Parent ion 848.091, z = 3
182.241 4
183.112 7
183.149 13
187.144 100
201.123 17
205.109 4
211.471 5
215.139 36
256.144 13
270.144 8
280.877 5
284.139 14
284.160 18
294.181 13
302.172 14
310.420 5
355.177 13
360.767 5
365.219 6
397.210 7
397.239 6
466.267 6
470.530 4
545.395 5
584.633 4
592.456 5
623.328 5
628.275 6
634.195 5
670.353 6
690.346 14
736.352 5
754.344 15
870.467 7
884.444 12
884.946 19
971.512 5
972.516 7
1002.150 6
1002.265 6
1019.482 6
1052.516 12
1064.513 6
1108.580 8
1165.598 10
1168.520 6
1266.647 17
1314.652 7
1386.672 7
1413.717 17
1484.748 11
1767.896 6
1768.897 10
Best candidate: TLSLSASDPWAFGTHTSLGFTAFK
Confidence: 99%
PTMs: none
Chemical formula: C118H172N28O35
Matched intensity: 67%
Bond coverage: 14 of 23
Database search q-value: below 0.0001
Source protein: Outer membrane protein assembly factor BamA (CT0266, Q8KFQ6)
Fragment matches: 183.112 = y3++ | 187.144 = a2+ | 201.123 = LS internal | 215.139 = b2+ | 256.144 = PW-CO internal | 284.139 = PW internal | 284.160 = b3-H2O+ | 294.181 = y2+ | 302.172 = b3+ | 355.177 = PWA internal | 365.219 = y3+ | 397.239 = b4-H2O+ | 466.267 = y4+ | 670.353 = y6+ | 870.467 = y8+ | 884.444 = y16++ | 884.946 = y16++ isotope | 971.512 = y9+ | 1064.513 = y20++ | 1108.580 = y10+ | 1266.647 = y12+ | 1413.717 = y13+ | 1484.748 = y14+ | 1767.896 = y16+ | 1768.897 = y16+ isotope
Likely interfering peptide: HLGFPASVDQLPIGEIDPM[+15.9949]FSEK, charge 3, m/z 848.42; its peaks: 623.328 = b6+ | 754.344 = y6+ | 1052.516 = b10+ | 1165.598 = b11+ | 1168.520 = y10+

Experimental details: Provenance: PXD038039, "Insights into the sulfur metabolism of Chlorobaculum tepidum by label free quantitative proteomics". Taxonomy: Chlorobaculum tepidum TLS. Recorded for this sample: material: whole cell lysate; time: 40 hours post incubation. Proteins were proteolysed with trypsin. Fragmentation type: HCD.